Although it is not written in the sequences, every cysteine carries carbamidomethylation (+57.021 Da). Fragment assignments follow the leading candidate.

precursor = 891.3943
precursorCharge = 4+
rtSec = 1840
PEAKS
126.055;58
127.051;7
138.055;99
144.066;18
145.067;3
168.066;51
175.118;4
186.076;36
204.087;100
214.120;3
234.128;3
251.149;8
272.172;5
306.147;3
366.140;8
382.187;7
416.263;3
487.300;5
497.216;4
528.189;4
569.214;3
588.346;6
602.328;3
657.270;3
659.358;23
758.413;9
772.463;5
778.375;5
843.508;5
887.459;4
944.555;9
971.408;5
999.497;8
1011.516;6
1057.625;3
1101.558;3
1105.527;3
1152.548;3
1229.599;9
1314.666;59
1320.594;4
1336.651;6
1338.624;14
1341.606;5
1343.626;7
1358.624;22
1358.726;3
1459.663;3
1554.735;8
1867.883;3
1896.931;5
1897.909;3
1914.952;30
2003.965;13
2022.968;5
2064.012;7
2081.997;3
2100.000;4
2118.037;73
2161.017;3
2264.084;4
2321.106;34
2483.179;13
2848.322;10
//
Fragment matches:
138.055,oxonium HexNAc fragment
144.066,oxonium HexNAc fragment
168.066,oxonium HexNAc-2H2O
175.118,y(1)
186.076,oxonium HexNAc-H2O
204.087,oxonium HexNAc
251.149,b(2)
272.172,y(2)
366.140,oxonium HexHexNAc
382.187,b(3)
487.300,y(4)
497.216,b(4)
528.189,oxonium Hex2HexNAc
588.346,y(5)
772.463,y(7)
843.508,y(8)
944.555,y(9)
971.408,b(8)
1057.625,y(10)
1914.952,Y0
2118.037,Y1
2264.084,Y1+Fuc
2321.106,Y2
2483.179,Y3
Rank 1: IHMDCSN[+1647.6132]LTALATSKPR (prob. 90%)
Precursor error: -2.9 ppm
Backbone bonds with an ion: 11 of 16
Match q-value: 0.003
Protein: Mucin-2 (MUC2, Q02817)
Location: 764-780

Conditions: Organisms in this study: Homo sapiens and Trypanosoma cruzi cruzi. The proteins had been digested by trypsin. The experiment used TripleTOF 6600 as its mass spectrometer.